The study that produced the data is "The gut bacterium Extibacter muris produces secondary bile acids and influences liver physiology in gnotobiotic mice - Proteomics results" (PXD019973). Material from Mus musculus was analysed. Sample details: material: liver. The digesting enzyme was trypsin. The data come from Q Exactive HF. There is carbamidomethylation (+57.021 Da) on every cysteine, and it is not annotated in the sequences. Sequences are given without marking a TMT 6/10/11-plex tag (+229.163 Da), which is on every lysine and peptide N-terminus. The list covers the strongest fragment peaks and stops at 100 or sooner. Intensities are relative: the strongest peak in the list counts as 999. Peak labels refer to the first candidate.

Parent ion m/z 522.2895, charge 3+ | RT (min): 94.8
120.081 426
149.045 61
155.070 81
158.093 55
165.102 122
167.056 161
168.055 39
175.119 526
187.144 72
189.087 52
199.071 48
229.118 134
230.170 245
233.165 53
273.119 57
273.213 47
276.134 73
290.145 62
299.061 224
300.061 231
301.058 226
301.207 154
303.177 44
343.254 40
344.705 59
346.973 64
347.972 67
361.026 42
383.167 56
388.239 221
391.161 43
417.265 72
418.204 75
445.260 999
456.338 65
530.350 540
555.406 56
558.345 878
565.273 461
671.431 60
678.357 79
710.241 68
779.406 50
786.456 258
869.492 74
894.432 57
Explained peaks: 175.119 y1, 290.145 y2, 418.204 y3, 565.273 y4, 678.357 y5, 779.406 y6, 894.432 y7, 301.207 b1, 388.239 b2, 445.260 b3, 558.345 b4, 671.431 b5, 786.456 b6, 158.093 y1-NH3, 273.119 y2-NH3, 869.492 b7-H2O, 273.213 a1, 417.265 a3, 530.350 a4, 229.118 internal-ID, 276.134 internal-FQ, 391.161 internal-FQD, 120.081 immonium F, 230.170 cleaved tag
Putative IDs:
- ASGIIDTLFQDR: 99%
Formula: C66[13C]4H114N17[15N]O22 | Error: +0.5 ppm | Bond coverage: 11 of 11 | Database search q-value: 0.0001 | Source protein: Clusterin (Clu, Q06890) | Residues: 182-193 | Species: Mus musculus | Order not fixed by the main ion series: none